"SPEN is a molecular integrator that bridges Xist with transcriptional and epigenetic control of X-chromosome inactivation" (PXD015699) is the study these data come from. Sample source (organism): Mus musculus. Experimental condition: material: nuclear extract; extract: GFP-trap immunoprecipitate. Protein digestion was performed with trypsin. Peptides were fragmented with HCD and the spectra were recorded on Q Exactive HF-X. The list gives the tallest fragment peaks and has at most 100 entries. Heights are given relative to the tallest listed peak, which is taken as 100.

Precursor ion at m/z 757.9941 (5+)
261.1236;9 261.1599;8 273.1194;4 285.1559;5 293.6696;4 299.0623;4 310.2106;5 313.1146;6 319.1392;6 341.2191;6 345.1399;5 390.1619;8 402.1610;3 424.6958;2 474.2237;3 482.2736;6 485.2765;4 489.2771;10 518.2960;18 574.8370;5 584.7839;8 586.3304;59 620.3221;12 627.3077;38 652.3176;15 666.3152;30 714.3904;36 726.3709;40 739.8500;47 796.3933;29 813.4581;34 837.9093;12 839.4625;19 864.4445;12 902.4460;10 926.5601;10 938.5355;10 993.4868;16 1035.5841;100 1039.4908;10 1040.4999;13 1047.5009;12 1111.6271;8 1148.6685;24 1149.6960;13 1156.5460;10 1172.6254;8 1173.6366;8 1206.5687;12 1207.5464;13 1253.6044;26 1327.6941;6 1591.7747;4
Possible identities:
1) AALQHAHAHSSGYFITQDSAFGNLILPVLPRLDPE (strong, 90%)
Elemental formula: C172H261N47O50
Monoisotopic mass: 3784.9325 Da
Matched intensity: 45%
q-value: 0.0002
From protein: SOSS complex subunit C (Inip, Q3TXT3)
Ions assigned: 839.4625 y7, 938.5355 y8, 1035.5841 y9, 518.2960 y9 2+, 1148.6685 y10, 574.8370 y10 2+, 584.7839 b12 2+, 666.3152 b13 2+, 739.8500 b14 2+, 1591.7747 b15, 796.3933 b15 2+, 1047.5009 b20 2+, 1206.5687 b23 2+, 837.9093 b16-H2O 2+, 285.1559 internal-GNL, 310.2106 internal-LPV, 319.1392 internal-FGN, 341.2191 internal-NLI, 345.1399 internal-TQD, 402.1610 internal-QDSA, 474.2237 internal-QHAH, 482.2736 internal-PRLD
Looks chimeric with: IFPYEMLMVTNR, 2+, precursor 757.38. Ions: 261.1599 b2, 489.2771 y4, 620.3221 y5, 864.4445 y7, 993.4868 y8, 1156.5460 y9, 1253.6044 y10